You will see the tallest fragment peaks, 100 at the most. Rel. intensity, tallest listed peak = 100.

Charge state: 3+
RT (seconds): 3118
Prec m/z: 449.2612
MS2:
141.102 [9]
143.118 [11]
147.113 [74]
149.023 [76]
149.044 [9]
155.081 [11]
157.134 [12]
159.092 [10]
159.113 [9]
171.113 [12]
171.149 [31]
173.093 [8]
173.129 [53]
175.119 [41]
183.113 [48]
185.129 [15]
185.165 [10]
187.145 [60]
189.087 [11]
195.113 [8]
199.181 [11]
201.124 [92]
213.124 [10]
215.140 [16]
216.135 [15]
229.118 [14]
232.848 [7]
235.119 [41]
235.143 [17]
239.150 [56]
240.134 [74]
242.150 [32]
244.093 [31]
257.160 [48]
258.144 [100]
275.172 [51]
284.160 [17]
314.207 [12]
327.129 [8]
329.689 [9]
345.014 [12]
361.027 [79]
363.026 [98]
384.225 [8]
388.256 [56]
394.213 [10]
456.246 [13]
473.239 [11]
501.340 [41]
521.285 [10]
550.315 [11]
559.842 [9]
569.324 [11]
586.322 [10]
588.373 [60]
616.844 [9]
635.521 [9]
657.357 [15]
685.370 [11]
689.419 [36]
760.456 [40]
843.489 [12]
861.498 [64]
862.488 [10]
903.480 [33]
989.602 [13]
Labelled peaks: 147.11 (y(1)+ +K) | 275.17 (y(2)+ +Q) | 388.26 (y(3)+ +L) | 501.34 (y(4)+ +L) | 588.37 (y(5)+ +S) | 689.42 (y(6)+ +T) | 760.46 (y(7)+ +A) | 861.50 (y(8)+ +T) | 989.60 (y(9)+ +K) | 616.84 (y(11)++ +DQ) | 229.12 (b(2)+ +LD) | 586.32 (b(5)+ +QKT) | 657.36 (b(6)+ +A) | 257.16 (y(2)-H2O+) | 258.14 (y(2)-NH3+) | 843.49 (y(8)-H2O+) | 201.12 (a(2)+) | 314.21 (int SLL) | 473.24 (int DQKT)
Suggested sequence: LDQKTATSLLQK (99%)
Modifications: none
Formula: C58H104N16O20
Precursor error: +0.4 ppm
Bonds covered: 11 of 11
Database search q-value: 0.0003
Observed mass: 1344.762 Da
Order taken from the database: none

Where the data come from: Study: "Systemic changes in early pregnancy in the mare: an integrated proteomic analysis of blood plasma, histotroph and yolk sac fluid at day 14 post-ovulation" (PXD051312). The sample originates from Equus caballus. Peptides were generated by digestion with trypsin. Precursors were fragmented using HCD.